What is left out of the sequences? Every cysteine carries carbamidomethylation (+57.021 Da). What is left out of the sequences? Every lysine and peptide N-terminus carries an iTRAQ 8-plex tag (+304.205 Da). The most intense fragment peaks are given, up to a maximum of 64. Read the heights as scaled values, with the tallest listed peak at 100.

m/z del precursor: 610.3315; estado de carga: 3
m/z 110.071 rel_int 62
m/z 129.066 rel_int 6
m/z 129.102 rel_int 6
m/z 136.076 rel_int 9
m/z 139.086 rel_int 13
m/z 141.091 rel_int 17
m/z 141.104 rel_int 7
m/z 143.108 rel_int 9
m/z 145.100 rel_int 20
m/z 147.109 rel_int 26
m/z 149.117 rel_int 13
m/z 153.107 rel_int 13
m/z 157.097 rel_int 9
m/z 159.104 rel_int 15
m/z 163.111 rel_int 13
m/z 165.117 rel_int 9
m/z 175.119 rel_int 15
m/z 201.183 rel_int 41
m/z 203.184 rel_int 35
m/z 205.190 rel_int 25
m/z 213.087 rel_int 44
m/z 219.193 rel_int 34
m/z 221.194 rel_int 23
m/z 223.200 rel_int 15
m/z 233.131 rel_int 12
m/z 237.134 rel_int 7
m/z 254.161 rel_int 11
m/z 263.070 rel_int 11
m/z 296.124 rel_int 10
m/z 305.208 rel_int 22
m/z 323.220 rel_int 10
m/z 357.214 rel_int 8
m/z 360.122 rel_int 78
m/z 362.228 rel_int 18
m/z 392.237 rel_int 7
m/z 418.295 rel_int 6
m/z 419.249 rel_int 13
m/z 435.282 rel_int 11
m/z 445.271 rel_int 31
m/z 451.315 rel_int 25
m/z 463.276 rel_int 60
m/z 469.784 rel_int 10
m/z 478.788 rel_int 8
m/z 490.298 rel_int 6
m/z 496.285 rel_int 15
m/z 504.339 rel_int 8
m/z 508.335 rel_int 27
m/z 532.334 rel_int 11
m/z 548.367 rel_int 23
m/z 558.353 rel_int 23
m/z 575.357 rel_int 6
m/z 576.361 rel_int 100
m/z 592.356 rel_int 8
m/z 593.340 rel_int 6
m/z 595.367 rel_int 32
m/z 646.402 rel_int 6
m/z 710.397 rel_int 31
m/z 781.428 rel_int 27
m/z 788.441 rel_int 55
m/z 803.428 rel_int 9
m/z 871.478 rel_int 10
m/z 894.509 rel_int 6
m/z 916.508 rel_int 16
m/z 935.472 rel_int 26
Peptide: GTIPDM(+15.99)IADSGK
Probability correct: 99%
Modified residues: oxidation on M6
Molecular formula: C64[13C]14H133N19[15N]2O26S
Monoisotopic mass: 1827.9862 Da
Intensity explained: 47%
Cleavages seen: 10 of 11
Order taken from the database: P4-D5
Labelled peaks: 451.315 y1, 508.335 y2, 595.367 y3, 710.397 y4, 781.428 y5, 894.509 y6, 362.228 b1, 463.276 b2, 576.361 b3, 788.441 b5, 935.472 b6, 445.271 b2-18, 558.353 b3-18, 871.478 b6-64, 435.282 a2, 548.367 a3, 360.122 int(PDM(+15.99)), 305.208 cleaved tag

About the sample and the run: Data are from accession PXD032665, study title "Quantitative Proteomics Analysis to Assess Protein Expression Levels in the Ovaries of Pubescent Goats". The sample was obtained from Capra hircus. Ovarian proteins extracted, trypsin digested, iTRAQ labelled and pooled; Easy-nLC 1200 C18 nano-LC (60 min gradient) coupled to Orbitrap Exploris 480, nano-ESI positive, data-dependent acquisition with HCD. The sample: strain: Anhui white goat; material: ovary; itraq mix: prepubertal and pubertal ovaries. The digest was prepared with trypsin.